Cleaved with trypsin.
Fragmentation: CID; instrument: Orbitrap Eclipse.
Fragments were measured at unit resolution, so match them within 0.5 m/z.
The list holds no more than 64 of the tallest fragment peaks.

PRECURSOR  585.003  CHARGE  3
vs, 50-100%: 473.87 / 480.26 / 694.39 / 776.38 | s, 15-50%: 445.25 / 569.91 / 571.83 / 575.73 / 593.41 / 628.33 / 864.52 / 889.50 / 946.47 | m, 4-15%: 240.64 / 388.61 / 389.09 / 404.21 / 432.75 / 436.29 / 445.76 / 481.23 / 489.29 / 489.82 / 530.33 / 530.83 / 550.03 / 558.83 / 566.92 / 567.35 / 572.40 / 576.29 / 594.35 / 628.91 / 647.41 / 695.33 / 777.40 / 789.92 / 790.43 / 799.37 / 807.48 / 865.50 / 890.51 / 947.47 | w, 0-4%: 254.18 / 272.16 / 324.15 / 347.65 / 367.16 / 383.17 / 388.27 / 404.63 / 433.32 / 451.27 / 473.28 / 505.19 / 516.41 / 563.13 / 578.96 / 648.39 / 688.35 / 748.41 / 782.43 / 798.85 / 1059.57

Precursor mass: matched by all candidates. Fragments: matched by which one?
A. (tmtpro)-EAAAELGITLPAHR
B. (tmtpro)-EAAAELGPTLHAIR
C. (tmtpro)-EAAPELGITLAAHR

Answer: A

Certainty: very high
Annotation:
| m/z | ion |
|---|---|
| 240.64 | y4++ |
| 347.65 | y6++ |
| 383.17 | y3 |
| 404.21 | y7++ |
| 432.75 | y8++ |
| 445.25 | b6++ |
| 473.87 | b7++ |
| 480.26 | y4 |
| 481.23 | y4 isotope |
| 489.29 | y9++ |
| 530.33 | b8++ |
| 571.83 | b9-H2O++ |
| 576.29 | b3 |
| 593.41 | y5 |
| 594.35 | y5 isotope |
| 628.33 | b10-H2O++ |
| 647.41 | b4 |
| 648.39 | b4 isotope |
| 694.39 | y6 |
| 695.33 | y6 isotope |
| 748.41 | a5 |
| 776.38 | b5 |
| 777.40 | b5 isotope |
| 789.92 | b13++ |
| 807.48 | y7 |
| 864.52 | y8 |
| 865.50 | y8 isotope |
| 889.50 | b6 |
| 890.51 | b6 isotope |
| 946.47 | b7 |
| 947.47 | b7 isotope |
| 1059.57 | b8 |